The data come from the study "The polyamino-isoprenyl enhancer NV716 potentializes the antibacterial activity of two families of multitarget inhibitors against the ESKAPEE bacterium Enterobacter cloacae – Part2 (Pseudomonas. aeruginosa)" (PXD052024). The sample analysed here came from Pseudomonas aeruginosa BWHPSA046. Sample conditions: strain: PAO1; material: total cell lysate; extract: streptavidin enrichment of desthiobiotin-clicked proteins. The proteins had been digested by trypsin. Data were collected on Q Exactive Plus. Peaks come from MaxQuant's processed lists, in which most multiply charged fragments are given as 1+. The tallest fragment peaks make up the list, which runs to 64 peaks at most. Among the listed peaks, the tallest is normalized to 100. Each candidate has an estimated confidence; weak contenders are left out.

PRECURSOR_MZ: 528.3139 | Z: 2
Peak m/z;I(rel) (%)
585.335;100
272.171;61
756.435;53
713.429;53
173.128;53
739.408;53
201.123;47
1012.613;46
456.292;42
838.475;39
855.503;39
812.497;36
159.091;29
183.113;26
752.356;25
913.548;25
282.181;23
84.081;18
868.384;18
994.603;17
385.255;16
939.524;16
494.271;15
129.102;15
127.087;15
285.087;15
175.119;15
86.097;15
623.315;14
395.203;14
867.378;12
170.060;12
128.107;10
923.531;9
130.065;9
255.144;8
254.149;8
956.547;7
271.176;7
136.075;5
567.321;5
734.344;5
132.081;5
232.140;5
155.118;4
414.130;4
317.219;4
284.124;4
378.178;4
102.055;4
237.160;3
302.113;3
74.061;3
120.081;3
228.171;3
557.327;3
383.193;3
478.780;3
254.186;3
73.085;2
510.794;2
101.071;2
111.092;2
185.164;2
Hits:
* VTVK[Carbamyl]EAIPR [90%]
Modified residues: carbamylation on K4
Chemical formula: C46H82N14O14
Monoisotopic mass: 1054.6135 Da
Precursor mass error: -0.2 ppm
Bonds covered: 8 of 8
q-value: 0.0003
Species: Pseudomonas aeruginosa
Measured neutral mass: 1054.613 Da
Order not shown by the fragments: none
Fragment annotation: 585.34: y5; 272.17: y2; 756.44: y6; 173.13: a2; 739.41: y6-17; 201.12: b2; 456.29: y4; 838.48: y7-17; 855.50: y7; 183.11: b2-18; 282.18: b3-18; 385.26: y3; 939.52: y8-17; 175.12: y1; 86.10: L/I immonium; 255.14: y2-17; 956.55: y8; 271.18: int. VK[Carbamyl]; 567.32: y5-18; 102.06: E immonium; 74.06: T immonium; 478.78: y8^2